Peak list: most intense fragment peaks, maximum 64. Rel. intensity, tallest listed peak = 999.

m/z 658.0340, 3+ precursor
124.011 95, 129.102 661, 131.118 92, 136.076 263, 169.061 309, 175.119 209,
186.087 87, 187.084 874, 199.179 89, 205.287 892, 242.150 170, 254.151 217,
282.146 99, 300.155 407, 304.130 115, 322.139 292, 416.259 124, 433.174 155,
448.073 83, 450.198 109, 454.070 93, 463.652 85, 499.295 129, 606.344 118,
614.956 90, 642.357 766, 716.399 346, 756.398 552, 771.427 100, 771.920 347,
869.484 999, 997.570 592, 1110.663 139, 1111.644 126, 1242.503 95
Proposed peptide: EGIIQGYTIKLNPELQR, high, 99%
Mods: none
Calculated mass: 1971.0789 Da
Precursor error: +0.6 ppm
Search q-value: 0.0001
Neutral mass: 1971.080 Da
Stretches of unproven order: E1-I3, I4-Q5, G6-T8, P13-E14, L15-Q16
Matched peaks:
124.011 95 ?, 129.102 661 ?, 131.118 92 ?, 136.076 263 Y immonium, 169.061 309 b2-H2O, 175.119 209 y1,
186.087 87 internal-QG, 187.084 874 ?, 199.179 89 ?, 205.287 892 ?, 242.150 170 internal-IQ, 254.151 217 ?,
282.146 99 b3-H2O, 300.155 407 b3, 304.130 115 internal-GYT-H2O, 322.139 292 internal-GYT, 416.259 124 y3, 433.174 155 ?,
448.073 83 ?, 450.198 109 internal-QGYT, 454.070 93 ?, 463.652 85 ?, 499.295 129 y8^2, 606.344 118 ?,
614.956 90 ?, 642.357 766 y5, 716.399 346 y12^2, 756.398 552 y6, 771.427 100 y13-H2O^2, 771.920 347 y13-NH3^2,
869.484 999 y7, 997.570 592 y8, 1110.663 139 y9, 1111.644 126 ?, 1242.503 95 ?

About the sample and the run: Organism(s): Pyrococcus furiosus. Structure-function study of archaeal RNA polymerase and Spt4/5 in Pyrococcus furiosus. Affinity purification-mass spectrometry compared His-tagged RNA polymerase (rpoD-tagged strain) pulldowns with a His-tag-only control strain to identify interacting proteins, four replicates each. Recorded for this sample: material: His-tag affinity eluate from cell lysate; genotype: His-tagged rpoD (RNA polymerase subunit D); treatment: pulldown bait: His-tagged RNA polymerase; time: 12 hours growth; medium: half-strength SME with yeast extract, peptone, pyruvate; setting: 95 °C, anaerobic. The proteins underwent trypsin digestion. These spectra were measured on Q Exactive HF.